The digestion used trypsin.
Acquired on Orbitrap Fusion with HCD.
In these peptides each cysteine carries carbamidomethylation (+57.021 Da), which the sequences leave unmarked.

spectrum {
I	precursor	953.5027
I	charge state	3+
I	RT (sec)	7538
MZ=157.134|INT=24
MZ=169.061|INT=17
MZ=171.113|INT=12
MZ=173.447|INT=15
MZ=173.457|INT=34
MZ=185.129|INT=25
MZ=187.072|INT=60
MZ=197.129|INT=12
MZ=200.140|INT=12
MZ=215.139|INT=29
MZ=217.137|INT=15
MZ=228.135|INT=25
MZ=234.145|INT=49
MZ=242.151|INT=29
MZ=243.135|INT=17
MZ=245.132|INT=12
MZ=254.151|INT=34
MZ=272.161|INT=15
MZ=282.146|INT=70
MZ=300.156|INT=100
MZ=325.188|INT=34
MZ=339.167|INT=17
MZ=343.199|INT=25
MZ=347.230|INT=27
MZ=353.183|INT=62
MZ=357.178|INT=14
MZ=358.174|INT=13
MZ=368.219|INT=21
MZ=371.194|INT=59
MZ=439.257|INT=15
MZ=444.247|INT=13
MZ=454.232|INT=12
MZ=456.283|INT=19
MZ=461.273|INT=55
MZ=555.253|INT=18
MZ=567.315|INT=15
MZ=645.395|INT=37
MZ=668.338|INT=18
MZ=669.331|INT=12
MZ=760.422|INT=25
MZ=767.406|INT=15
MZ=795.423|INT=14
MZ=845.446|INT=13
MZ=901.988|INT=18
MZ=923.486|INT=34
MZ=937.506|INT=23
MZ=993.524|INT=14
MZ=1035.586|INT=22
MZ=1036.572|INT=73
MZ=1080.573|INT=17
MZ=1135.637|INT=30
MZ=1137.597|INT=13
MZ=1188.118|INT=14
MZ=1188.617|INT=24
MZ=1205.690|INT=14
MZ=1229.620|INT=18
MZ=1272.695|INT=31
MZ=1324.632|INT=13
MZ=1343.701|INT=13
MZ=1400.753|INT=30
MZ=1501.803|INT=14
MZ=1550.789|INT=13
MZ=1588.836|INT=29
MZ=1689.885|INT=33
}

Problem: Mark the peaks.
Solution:
234.145: y2
347.230: y3
461.273: y4
645.395: y6
760.422: y7
923.486: y8
1036.572: y9
1135.637: y10
1272.695: y11
1400.753: y13
1501.803: y14
1588.836: y15
1689.885: y16
845.446: y16++
901.988: y17++
937.506: y18++
1080.573: y21++
1137.597: y22++
1188.118: y23++
187.072: b2
300.156: b3
371.194: b4
444.247: y4-NH3
169.061: b2-H2O
282.146: b3-H2O
353.183: b4-H2O
567.315: b6-H2O
272.161: a3
343.199: a4
157.134: int LA-CO
171.113: int GL
185.129: int LA
197.129: int LT-H2O
200.140: int IN-CO
215.139: int LT
228.135: int IN
242.151: int GLA
358.174: int GTQA
1188.617: y23++ 13C

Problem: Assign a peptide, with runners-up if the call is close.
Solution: EGLALTNGTQALTSTGAHVLYDAINLSK
Confidence in the match: 0.99

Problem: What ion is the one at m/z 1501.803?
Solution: The annotation at m/z 1501.803 is y14, which stands for the last 14 residues (TGAHVLYDAINLSK), charge 1+.

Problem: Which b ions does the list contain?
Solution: b2, b3 and b4.

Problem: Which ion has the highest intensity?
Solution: That's b3 at m/z 300.156, in other words the first 3 residues (EGL), charge 1+.

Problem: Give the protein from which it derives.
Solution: Histidine ammonia-lyase 1 (hutH1, Q8RFC2), residues 195 to 222.